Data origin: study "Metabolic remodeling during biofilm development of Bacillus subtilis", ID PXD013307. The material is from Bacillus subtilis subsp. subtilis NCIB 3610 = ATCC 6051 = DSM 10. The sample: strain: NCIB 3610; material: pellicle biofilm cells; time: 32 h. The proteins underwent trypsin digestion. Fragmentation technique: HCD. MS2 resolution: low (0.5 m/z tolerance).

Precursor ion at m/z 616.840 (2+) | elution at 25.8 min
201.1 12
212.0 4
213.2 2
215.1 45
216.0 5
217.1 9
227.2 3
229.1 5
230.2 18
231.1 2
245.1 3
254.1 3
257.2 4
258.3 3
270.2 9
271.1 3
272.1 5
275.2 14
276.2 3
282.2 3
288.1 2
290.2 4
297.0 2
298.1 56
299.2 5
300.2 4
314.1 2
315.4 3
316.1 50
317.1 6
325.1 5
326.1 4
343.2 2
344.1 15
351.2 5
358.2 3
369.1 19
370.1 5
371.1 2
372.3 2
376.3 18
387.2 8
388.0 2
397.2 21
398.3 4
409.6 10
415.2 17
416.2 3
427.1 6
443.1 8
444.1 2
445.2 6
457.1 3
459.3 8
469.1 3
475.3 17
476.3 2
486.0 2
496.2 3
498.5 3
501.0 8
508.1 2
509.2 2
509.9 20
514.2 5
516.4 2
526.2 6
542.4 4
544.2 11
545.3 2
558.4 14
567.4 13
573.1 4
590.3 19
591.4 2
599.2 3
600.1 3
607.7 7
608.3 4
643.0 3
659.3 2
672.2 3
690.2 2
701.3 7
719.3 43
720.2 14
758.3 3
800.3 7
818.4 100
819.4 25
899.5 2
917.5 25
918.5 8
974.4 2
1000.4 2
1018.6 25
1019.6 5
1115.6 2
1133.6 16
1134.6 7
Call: VDTVVEDVTKK (confidence 0.99)
Modified residues: none; Calculated monoisotopic mass: 1231.6660 Da; Matched intensity: 69%; Cleavages seen: 9 of 10; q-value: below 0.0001; From protein: ABC transporter guanosine-binding protein NupN (nupN, O05252); Residues: 285-295; Taxon: Bacillus subtilis; Observed mass: 1231.665 Da; Residues the ladder does not order: none
Peak assignments:
818.4	y(7)
298.1	b(3)-18
316.1	b(3)
215.1	b(2)
719.3	y(6)
917.5	y(8)
819.4	y(7) 13C
1018.6	y(9)
397.2	b(4)-18
509.9	y(9)^2
590.3	y(5)
376.3	y(3)
415.2	b(4)
475.3	y(4)
1133.6	y(10)
720.2	y(6) 13C
558.4	y(10)-18^2
275.2	y(2)
567.4	y(10)^2
409.6	y(7)^2
459.3	y(8)^2
387.2	a(4)
918.5	y(8) 13C
1134.6	y(10) 13C
701.3	y(6)-18
1019.6	y(9) 13C
514.2	b(5)
398.3	b(4)-18 13C
257.2	y(2)-18
758.3	b(7)
358.2	y(3)-18
416.2	b(4) 13C
496.2	b(5)-18
476.3	y(4) 13C
288.1	a(3)
899.5	y(8)-18
591.4	y(5) 13C
1115.6	y(10)-18